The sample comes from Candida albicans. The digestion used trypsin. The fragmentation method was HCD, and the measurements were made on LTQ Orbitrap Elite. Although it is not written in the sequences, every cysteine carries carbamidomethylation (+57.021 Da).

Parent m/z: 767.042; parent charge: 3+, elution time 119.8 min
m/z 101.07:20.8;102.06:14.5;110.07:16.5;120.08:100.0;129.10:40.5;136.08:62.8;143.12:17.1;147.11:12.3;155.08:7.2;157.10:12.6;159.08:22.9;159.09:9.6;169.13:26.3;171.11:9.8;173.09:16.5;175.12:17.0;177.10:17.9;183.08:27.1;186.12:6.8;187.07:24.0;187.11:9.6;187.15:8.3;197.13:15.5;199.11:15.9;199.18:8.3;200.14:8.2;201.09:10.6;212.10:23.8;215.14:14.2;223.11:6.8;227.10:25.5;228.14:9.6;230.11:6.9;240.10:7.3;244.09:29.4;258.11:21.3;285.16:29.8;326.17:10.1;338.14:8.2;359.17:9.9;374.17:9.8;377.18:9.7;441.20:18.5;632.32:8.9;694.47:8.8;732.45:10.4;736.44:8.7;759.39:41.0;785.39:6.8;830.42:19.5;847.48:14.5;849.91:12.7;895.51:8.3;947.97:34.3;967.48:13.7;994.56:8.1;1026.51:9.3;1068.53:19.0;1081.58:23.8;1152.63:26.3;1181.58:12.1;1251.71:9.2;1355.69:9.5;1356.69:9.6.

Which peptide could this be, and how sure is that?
{"EAGFPVEDVSSITHAPEMLGGR": "99%"}

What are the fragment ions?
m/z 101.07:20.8 [?];102.06:14.5 [a1];110.07:16.5 [imm H];120.08:100.0 [imm F];129.10:40.5 [?];136.08:62.8 [?];143.12:17.1 [?];147.11:12.3 [?];155.08:7.2 [?];157.10:12.6 [?];159.08:22.9 [?];159.09:9.6 [?];169.13:26.3 [?];171.11:9.8 [?];173.09:16.5 [a2];175.12:17.0 [y1];177.10:17.9 [?];183.08:27.1 [b2-H2O];186.12:6.8 [?];187.07:24.0 [?];187.11:9.6 [?];187.15:8.3 [?];197.13:15.5 [?];199.11:15.9 [?];199.18:8.3 [?];200.14:8.2 [?];201.09:10.6 [b2];212.10:23.8 [?];215.14:14.2 [?];223.11:6.8 [?];227.10:25.5 [?];228.14:9.6 [LGG internal];230.11:6.9 [a3];240.10:7.3 [b3-H2O];244.09:29.4 [?];258.11:21.3 [b3];285.16:29.8 [?];326.17:10.1 [PVE internal];338.14:8.2 [?];359.17:9.9 [MLGG internal];374.17:9.8 [EML internal];377.18:9.7 [?];441.20:18.5 [PVED internal];632.32:8.9 [?];694.47:8.8 [?];732.45:10.4 [?];736.44:8.7 [?];759.39:41.0 [y7];785.39:6.8 [y15^2];830.42:19.5 [y8];847.48:14.5 [?];849.91:12.7 [y16^2];895.51:8.3 [?];947.97:34.3 [y18^2];967.48:13.7 [y9];994.56:8.1 [?];1026.51:9.3 [?];1068.53:19.0 [y10];1081.58:23.8 [?];1152.63:26.3 [?];1181.58:12.1 [?];1251.71:9.2 [?];1355.69:9.5 [y13];1356.69:9.6 [y13 iso1].

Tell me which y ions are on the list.
y1, y7, y8, y9, y10, y13, y15, y16 and y18.

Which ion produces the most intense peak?
The identity of the m/z 120.08 peak is imm F: the immonium ion of phenylalanine.